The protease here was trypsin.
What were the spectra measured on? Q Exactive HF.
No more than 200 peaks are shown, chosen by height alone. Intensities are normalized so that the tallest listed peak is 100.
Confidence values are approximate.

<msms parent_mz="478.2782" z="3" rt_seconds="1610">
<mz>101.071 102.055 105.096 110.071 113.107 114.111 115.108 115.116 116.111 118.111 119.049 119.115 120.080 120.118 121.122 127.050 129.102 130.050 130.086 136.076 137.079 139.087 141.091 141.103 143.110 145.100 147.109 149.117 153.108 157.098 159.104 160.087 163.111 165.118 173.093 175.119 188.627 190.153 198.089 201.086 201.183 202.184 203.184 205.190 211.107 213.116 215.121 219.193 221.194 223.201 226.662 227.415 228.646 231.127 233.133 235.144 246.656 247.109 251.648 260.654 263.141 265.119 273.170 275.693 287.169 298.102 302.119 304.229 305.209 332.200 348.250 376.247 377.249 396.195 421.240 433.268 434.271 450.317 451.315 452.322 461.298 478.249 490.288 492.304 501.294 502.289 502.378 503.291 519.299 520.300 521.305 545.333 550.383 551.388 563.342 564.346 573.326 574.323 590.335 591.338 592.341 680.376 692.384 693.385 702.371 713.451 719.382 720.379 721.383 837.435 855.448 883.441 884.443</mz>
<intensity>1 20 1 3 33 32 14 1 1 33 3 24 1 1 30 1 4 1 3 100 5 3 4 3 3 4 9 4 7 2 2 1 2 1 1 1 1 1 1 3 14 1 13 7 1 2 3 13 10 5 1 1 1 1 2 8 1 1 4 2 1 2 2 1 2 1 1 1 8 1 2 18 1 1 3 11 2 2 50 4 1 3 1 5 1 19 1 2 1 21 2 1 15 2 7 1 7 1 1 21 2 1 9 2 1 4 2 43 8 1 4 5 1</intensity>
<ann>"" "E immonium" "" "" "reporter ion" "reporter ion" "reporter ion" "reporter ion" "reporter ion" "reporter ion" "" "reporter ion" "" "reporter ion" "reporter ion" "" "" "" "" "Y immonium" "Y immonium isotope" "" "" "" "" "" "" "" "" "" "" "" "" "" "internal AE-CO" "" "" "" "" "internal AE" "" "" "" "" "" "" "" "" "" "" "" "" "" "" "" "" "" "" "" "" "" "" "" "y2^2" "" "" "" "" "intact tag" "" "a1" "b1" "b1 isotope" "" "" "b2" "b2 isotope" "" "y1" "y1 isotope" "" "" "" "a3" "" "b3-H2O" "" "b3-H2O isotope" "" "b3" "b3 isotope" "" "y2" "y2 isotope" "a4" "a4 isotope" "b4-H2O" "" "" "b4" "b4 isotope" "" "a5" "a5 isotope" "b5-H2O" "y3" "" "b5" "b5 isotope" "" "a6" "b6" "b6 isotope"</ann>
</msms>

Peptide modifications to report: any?
Yes. To be listed: an iTRAQ 8-plex tag on the N-terminus and an iTRAQ 8-plex tag on K8.

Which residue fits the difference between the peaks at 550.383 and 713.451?
For a gap of 163.068, the match is tyrosine (Y), with residue mass 163.063.

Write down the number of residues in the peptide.
It has 8 residues.

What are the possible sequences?
[iTRAQ8plex]-AGSAEYVK[iTRAQ8plex] (99%)

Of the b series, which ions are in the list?
b1, b2, b3, b4, b5 and b6.

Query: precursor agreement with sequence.
Against the calculated m/z of 478.2800, the error is -3.9 ppm.

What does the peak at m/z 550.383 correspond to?
m/z 550.383 is due to y2, that is, the last 2 residues (VK), charge 1+.